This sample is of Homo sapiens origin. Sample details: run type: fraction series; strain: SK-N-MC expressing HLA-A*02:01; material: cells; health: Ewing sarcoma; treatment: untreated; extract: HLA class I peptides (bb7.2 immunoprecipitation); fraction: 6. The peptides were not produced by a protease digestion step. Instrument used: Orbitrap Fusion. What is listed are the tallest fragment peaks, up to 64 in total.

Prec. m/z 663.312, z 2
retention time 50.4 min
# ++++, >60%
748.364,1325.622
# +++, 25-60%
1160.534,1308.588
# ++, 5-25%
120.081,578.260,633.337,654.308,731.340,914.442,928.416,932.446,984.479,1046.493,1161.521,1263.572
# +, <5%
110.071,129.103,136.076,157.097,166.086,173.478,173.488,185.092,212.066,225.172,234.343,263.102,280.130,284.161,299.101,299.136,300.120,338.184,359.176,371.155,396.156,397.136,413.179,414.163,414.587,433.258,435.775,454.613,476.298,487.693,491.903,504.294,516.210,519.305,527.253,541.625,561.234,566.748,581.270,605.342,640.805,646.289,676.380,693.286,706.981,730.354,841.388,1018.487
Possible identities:
- RIYAEDPSNNF: 99%
Formula: C58H84N16O20 | Monoisotopic mass: 1324.6048 Da | Intensity explained: 68% | Bonds covered: 7 of 10 | Protein match: Methylcrotonoyl-CoA carboxylase subunit alpha, mitochondrial (MCCC1, Q96RQ3) | Protein positions: 385-395 | Neutral mass: 1324.609 Da | Residues the ladder does not order: R1-Y3, P7-S8
Fragment matches: 120.081 = imm(F) | 136.076 = imm(Y) | 157.097 = int(PS-CO) | 166.086 = y1 | 185.092 = int(PS) | 263.102 = y2-NH3 | 280.130 = y2 | 299.136 = int(PSN) | 300.120 = int(DPS) | 413.179 = int(PSNN) | 414.163 = int(DPSN) | 433.258 = b3 | 476.298 = a4 | 504.294 = b4 | 561.234 = y5-NH3 | 578.260 = y5 | 605.342 = a5 | 633.337 = b5 | 654.308 = p-H2O++ | 693.286 = y6 | 730.354 = b6-H2O | 731.340 = b6-NH3 | 748.364 = b6 | 914.442 = b8-H2O | 932.446 = b8 | 1046.493 = b9 | 1160.534 = b10 | 1325.622 = p